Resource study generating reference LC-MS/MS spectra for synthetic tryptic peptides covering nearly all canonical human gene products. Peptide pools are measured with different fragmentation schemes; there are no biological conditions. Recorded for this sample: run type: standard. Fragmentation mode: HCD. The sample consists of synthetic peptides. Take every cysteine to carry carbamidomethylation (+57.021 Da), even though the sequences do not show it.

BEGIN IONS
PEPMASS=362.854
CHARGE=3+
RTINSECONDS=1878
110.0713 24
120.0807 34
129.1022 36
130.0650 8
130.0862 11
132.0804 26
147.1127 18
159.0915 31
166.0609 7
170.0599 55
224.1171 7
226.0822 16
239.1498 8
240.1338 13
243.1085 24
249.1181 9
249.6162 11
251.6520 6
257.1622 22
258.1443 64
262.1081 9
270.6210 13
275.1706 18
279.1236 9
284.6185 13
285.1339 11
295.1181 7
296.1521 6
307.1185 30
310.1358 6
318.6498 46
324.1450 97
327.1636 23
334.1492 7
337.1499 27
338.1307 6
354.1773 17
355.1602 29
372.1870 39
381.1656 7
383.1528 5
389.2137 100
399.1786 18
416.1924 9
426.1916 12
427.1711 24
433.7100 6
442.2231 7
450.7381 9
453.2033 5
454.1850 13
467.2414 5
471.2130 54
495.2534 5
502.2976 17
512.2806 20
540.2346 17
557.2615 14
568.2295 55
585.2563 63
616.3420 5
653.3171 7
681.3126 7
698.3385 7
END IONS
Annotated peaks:
Imm-H	110.0713
Imm-F	120.0807
y1-H2O	129.1022
y1-NH3	130.0862
y1	147.1127
Imm-W	159.0915
int. NQ	243.1085
y4++	251.6520
y2-H2O	257.1622
y2-NH3	258.1443
y2	275.1706
b4-NH3++	284.6185
int. HF	285.1339
a2	296.1521
b2	324.1450
y3-NH3	372.1870
y3	389.2137
int. HFN	399.1786
y7-NH3++	442.2231
y7++	450.7381
b3-H2O	453.2033
b3	471.2130
y4	502.2976
a4	557.2615
b4-NH3	568.2295
b4	585.2563
y5	616.3420
b5-NH3	681.3126
b5	698.3385
Interpretation: WHFNINQK, probability 0.99
Monoisotopic mass: 1085.5407 Da
Observed mass: 1085.540 Da